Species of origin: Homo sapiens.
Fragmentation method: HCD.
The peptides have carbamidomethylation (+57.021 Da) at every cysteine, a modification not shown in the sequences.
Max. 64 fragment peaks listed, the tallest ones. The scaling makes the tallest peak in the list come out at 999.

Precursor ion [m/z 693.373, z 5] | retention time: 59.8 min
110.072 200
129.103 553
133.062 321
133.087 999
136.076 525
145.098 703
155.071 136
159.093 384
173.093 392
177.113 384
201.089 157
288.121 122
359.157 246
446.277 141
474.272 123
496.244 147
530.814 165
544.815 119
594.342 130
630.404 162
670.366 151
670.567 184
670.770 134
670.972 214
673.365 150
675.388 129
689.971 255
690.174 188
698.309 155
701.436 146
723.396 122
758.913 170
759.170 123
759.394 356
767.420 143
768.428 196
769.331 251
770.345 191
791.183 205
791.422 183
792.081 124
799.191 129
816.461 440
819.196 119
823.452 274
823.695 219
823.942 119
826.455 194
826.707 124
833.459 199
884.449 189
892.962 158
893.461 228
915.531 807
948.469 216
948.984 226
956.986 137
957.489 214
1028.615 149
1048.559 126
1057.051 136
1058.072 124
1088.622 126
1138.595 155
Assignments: y1 = 133.062 | y6 = 723.396 | y13 2+ = 892.962 | y14 2+ = 956.986 | y18 3+ = 792.081 | b2 = 173.093 | b9 = 1088.622 | b9 2+ = 544.815 | b10 2+ = 594.342 | b19 3+ = 833.459 | y13-NH3 2+ = 884.449 | y14-NH3 2+ = 948.469 | a2 = 145.098 | immonium H = 110.072 | immonium Y = 136.076 | immonium W = 159.093 | y13 2+ 13C = 893.461 | y14 2+ 13C = 957.489
Ranked matches:
1. TAEKERLFLVYAKQWWREYLQIRPSHN via the M+1 peak: 70%
2. TAEKERLFLVYAKQ[Deamidated]WWREYLQIRPSHN: 10%
3. TAEKERLFLVYAKQWWREYLQ[Deamidated]IRPSHN: 5%
Species: Homo sapiens
Precursor neutral mass: 3461.829 Da (M+1 peak)